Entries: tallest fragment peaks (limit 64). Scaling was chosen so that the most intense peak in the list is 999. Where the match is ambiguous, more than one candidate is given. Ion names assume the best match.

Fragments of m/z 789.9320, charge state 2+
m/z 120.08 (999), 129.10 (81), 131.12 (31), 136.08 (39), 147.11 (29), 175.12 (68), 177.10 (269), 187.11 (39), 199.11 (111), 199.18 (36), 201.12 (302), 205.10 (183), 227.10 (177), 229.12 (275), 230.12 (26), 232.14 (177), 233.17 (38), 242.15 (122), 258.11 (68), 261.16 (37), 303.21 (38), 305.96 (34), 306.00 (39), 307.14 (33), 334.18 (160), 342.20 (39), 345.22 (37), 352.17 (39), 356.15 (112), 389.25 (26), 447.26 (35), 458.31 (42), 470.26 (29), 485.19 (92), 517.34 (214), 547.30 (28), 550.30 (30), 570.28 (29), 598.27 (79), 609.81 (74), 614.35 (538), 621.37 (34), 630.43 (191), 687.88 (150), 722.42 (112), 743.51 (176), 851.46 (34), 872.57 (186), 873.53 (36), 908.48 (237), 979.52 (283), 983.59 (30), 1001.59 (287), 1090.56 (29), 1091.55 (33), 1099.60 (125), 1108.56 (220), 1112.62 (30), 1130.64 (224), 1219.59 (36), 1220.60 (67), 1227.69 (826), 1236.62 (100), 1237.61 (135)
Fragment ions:
m/z 120.08: imm F
m/z 129.10: y1-H2O
m/z 147.11: y1
m/z 177.10: a2
m/z 199.11: internal-PE-CO
m/z 205.10: b2
m/z 227.10: internal-PE
m/z 303.21: y2
m/z 352.17: b3
m/z 356.15: internal-PEE
m/z 485.19: internal-PEEE
m/z 517.34: y4
m/z 598.27: internal-PEEEL
m/z 614.35: y10++
m/z 630.43: y5
m/z 687.88: y11++
m/z 743.51: y6
m/z 983.59: y8-H2O
m/z 1001.59: y8
m/z 1130.64: y9
m/z 1227.69: y10
Top candidate: GFFPEEELITLRK
Certainty: very high
Mods: none
Elemental formula: C74H115N17O21
Calculated mass: 1577.8453 Da
Error: +2.6 ppm
Bonds covered: 9 of 12
Taxon: Clostridioides difficile
Observed mass: 1577.849 Da

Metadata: The analysed material came from Clostridioides difficile 630. Sample conditions: strain: 630; material: spores; extract: total spore proteins, urea 8 M. The peptides result from digestion with trypsin. Acquired on Q Exactive HF with HCD.